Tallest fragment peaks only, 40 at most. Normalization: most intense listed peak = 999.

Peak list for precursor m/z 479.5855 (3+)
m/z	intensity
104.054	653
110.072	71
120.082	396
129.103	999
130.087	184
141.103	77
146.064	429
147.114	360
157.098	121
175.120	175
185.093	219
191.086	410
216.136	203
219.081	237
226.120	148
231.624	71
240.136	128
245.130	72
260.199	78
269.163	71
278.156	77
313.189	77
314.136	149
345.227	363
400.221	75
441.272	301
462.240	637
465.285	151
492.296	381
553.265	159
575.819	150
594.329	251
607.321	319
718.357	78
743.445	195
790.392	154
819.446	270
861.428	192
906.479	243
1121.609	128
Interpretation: MSPSKSPFLPSMK [secure, 99%]
PTMs: none | Formula: C64H105N15O18S2 | Precursor error: +10.0 ppm | Bond coverage: 7 of 12 | Source protein: AT-rich interactive domain-containing protein 1B (ARID1B, Q8NFD5) | Residues the ladder does not order: M1-S2, S4-K5, P7-L9, P10-S11
Peak labels: 147.114 y1; 278.156 y2; 462.240 y4; 231.624 y4 2+; 819.446 y7; 906.479 y8; 1121.609 y10; 219.081 b2; 129.103 y1-H2O; 130.087 y1-NH3; 191.086 a2; 313.189 internal-PSK; 400.221 internal-SPSK; 104.054 immonium M; 120.082 immonium F

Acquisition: Taxon: Homo sapiens. DSG and formaldehyde double crosslinking, chromatin isolation, antibody immunoprecipitation with Protein A Dynabeads, on-bead trypsin digestion, C18 cleanup; non-quantitative runs on Q Exactive HF with data-dependent top-10 HCD MS2. Experimental condition: treatment: BRG1 immunoprecipitation; extract: chromatin-bound proteins (RIME); method: Q Exactive HF, data-dependent MS2, label-free. The peptides result from digestion with trypsin. Ion dissociation was performed by HCD.